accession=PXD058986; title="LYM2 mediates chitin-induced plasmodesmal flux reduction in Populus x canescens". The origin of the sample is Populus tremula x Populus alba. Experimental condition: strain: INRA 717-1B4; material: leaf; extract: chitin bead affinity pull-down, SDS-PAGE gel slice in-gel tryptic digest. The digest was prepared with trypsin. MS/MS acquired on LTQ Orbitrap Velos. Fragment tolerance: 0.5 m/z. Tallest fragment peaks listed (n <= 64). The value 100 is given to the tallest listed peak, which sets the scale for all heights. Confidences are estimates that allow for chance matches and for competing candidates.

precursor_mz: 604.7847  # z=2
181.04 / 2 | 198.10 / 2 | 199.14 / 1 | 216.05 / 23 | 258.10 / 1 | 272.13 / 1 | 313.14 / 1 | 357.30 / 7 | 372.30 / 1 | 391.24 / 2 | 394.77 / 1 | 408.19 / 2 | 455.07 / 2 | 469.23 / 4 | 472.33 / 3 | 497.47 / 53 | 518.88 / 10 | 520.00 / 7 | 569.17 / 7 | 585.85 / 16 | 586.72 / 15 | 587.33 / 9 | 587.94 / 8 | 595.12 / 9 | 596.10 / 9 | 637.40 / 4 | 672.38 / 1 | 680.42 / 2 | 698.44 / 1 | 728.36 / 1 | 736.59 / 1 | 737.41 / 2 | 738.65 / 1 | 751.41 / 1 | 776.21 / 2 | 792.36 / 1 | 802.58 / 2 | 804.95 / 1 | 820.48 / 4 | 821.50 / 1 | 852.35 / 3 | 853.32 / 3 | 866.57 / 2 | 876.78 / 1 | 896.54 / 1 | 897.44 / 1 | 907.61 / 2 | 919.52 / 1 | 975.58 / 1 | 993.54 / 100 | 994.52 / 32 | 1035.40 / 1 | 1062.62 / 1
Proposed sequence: SQPC[+57.0215]TYDPLK - secure, 99%
Calculated monoisotopic mass: 1207.5543 Da | Explained intensity: 63% | Bonds covered: 3 of 9 | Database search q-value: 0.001 | Neutral mass: 1207.555 Da | Order taken from the database: S1-Q2, P3-Y6, P8-K10
Peak identities: 198.10 = b2-H2O | 216.05 = b2 | 357.30 = y3 | 472.33 = y4 | 497.47 = y8^2 | 596.10 = precursor-H2O^2 | 737.41 = b6 | 852.35 = b7 | 993.54 = y8 | 994.52 = y8 M+1